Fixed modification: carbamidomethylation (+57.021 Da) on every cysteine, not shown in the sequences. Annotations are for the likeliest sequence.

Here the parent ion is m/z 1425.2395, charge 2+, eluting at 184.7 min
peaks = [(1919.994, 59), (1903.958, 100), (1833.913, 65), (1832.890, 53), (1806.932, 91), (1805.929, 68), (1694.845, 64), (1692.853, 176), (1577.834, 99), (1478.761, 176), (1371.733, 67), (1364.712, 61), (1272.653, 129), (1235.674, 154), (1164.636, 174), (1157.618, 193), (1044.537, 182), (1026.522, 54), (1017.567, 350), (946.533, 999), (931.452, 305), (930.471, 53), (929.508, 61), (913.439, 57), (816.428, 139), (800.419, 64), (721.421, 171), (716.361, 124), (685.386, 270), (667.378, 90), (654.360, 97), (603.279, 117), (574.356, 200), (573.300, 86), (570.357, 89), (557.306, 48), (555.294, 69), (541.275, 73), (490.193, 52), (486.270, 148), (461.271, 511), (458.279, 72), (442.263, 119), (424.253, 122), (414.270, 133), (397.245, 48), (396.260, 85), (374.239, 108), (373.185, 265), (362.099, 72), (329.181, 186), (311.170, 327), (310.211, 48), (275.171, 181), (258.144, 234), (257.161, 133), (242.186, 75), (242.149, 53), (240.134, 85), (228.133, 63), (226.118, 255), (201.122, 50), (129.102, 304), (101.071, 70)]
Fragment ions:
| m/z | ion |
|---|---|
| 275.171 | y2 |
| 374.239 | y3 |
| 461.271 | y4 |
| 574.356 | y5 |
| 721.421 | y6 |
| 946.533 | y8 |
| 1017.567 | y9 |
| 1164.636 | y10 |
| 1235.674 | y11 |
| 1364.712 | y12 |
| 1478.761 | y13 |
| 1577.834 | y14 |
| 1692.853 | y15 |
| 1805.929 | y16 |
| 242.149 | b3 |
| 329.181 | b4 |
| 442.263 | b5 |
| 570.357 | b6 |
| 685.386 | b7 |
| 816.428 | b8 |
| 931.452 | b9 |
| 1044.537 | b10 |
| 1157.618 | b11 |
| 1272.653 | b12 |
| 1832.890 | b17 |
| 1903.958 | b18 |
| 129.102 | y1-H2O |
| 257.161 | y2-H2O |
| 258.144 | y2-NH3 |
| 929.508 | y8-NH3 |
| 311.170 | b4-H2O |
| 424.253 | b5-H2O |
| 667.378 | b7-H2O |
| 913.439 | b9-H2O |
| 1026.522 | b10-H2O |
| 101.071 | a2 |
| 414.270 | a5 |
| 201.122 | internal LS |
| 226.118 | internal PQ |
| 228.133 | internal VQ |
| 242.186 | internal LK |
| 362.099 | internal DMD |
| 373.185 | internal PQF |
| 486.270 | internal PQFL |
| 490.193 | internal KDMD |
| 573.300 | internal PQFLS |
| 1806.932 | y16 M+1 |
Likeliest peptide: AGLSLKDMDLIDVNEAFAPQFLSVQK
Probability: 0.99
Modifications: none
Protein match: 3-ketoacyl-CoA thiolase, mitochondrial (Acaa2, Q8BWT1)
Location: 307-332
Taxon: Mus musculus

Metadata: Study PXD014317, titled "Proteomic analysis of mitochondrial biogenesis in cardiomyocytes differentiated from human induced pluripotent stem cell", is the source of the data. Species in the dataset: Homo sapiens and Mus musculus. The sample: material: heart; time: adult (90 days); extract: mitochondria-enriched protein extract. Digest: trypsin. The experiment used Q Exactive as its mass spectrometer.